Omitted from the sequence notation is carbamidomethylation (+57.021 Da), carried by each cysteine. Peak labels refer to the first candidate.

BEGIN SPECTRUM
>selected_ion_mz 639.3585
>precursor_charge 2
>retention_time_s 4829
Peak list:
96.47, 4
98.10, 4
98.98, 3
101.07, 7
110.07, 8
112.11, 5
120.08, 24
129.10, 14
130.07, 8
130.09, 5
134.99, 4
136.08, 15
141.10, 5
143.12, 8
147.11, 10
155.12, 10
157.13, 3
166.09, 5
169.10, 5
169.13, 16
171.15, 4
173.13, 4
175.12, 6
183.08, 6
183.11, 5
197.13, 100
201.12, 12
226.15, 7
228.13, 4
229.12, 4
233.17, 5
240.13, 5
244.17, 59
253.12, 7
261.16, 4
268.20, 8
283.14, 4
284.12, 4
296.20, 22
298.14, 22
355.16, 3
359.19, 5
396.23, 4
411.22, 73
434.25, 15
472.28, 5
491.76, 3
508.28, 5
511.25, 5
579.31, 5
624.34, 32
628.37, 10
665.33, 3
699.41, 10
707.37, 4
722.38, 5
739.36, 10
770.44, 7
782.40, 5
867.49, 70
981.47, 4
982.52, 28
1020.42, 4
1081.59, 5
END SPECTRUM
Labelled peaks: 112.11 a1, 129.10 y1-H2O, 130.09 y1-NH3, 141.10 int PA-CO, 147.11 y1, 169.10 int PA, 169.13 a2, 197.13 b2, 201.12 int LD-CO, 226.15 y2-H2O, 228.13 int AGV, 229.12 int LD, 240.13 int PAA, 244.17 y2, 268.20 a3, 284.12 int DPA, 296.20 b3, 355.16 int DPAA, 359.19 y3, 396.23 int PAAGV, 411.22 b4, 434.25 y9(2+), 472.28 y4, 491.76 y10(2+), 508.28 b5, 579.31 b6, 628.37 y6, 699.41 y7, 707.37 b8, 770.44 y8, 867.49 y9, 982.52 y10, 1081.59 y11
Hits:
1) [+26.0157]-LGVDPAAGVLDPK, 90%
Monoisotopic mass: 1276.7027 Da
Share of listed intensity explained: 69%
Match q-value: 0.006
Stretches of unproven order: L1-G2

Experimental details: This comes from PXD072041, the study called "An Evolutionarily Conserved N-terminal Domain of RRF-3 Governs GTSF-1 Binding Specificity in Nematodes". The study's record names Caenorhabditis briggsae and Pristionchus pacificus. Experimental condition: material: whole animals (gravid adults); genotype: wild type; treatment: IgG control (rabbit IgG); time: adult; extract: immunoprecipitation. Digested with trypsin. Setup: Q Exactive Plus, HCD.